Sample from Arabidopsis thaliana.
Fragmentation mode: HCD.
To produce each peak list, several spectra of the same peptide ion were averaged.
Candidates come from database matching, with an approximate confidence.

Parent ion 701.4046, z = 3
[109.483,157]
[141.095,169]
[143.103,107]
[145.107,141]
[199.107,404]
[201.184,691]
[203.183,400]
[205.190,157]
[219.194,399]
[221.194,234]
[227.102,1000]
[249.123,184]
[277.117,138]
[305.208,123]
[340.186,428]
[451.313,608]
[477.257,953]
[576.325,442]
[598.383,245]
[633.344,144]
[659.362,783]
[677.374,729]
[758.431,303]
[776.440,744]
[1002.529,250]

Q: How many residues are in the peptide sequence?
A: Peptide length = 13 residues.

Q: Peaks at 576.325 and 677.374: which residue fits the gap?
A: The residue mass of threonine (T) is 101.048, which matches the gap of 101.049.

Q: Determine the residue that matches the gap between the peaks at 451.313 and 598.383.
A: The distance between the peaks is 147.070, which fits the residue mass of phenylalanine (F), 147.068.

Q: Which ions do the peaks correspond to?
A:
  451.313 y(1) +K(itraq8)
  598.383 y(2) +F
  477.257 b(2) +(itraq8)-GD
  576.325 b(3) +V
  677.374 b(4) +T
  776.440 b(5) +V
  1002.529 b(7) +PE
  659.362 b(4)-H2O
  758.431 b(5)-H2O
  199.107 internal PE-CO
  227.102 internal PE
  249.123 internal FE-CO
  277.117 internal FE
  340.186 internal PEL
  305.208 cleaved tag

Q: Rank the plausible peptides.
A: (itraq8)-GDVTVPELIFEFK(itraq8)
Match probability: 99%

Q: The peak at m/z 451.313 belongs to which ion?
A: m/z 451.313 is due to y(1), that is, the last residue (K), charge 1+.

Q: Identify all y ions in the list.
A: y1 and y2.

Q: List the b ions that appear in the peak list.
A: b2, b3, b4, b5 and b7.